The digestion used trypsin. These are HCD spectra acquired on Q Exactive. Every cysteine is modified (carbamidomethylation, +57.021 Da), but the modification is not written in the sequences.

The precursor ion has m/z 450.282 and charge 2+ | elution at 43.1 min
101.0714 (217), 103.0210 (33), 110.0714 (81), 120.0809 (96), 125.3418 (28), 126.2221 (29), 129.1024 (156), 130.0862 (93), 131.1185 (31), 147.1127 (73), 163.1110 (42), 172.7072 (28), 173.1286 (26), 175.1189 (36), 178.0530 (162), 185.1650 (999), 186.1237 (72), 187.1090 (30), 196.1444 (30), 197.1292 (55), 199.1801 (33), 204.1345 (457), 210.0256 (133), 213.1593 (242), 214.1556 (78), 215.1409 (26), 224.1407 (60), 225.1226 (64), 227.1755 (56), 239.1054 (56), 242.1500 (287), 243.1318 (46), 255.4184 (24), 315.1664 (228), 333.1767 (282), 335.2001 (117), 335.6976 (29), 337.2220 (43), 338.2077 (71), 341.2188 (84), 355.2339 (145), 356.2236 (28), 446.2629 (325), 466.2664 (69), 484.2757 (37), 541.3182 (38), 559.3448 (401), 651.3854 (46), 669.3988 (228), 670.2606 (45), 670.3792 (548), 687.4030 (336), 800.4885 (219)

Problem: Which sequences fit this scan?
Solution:
- VLQLLEGK, probability 99%

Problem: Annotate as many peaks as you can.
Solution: {"101.0714": "Imm-Q", "129.1024": "y1-H2O", "130.0862": "y1-NH3", "147.1127": "y1", "185.1650": "a2", "186.1237": "y2-H2O", "187.1090": "y2-NH3", "199.1801": "int(LL-CO)", "204.1345": "y2", "213.1593": "b2", "214.1556": "int(LQ-CO)", "215.1409": "int(LE-CO)", "225.1226": "int(LE-H2O)", "227.1755": "int(LL)", "242.1500": "int(LQ)", "243.1318": "int(LE)", "315.1664": "y3-H2O", "333.1767": "y3", "335.2001": "y6-H2O^2", "341.2188": "b3", "355.2339": "int(LQL)", "446.2629": "y4", "484.2757": "int(QLLE)", "559.3448": "y5", "669.3988": "y6-H2O", "670.3792": "y6-NH3", "687.4030": "y6", "800.4885": "y7"}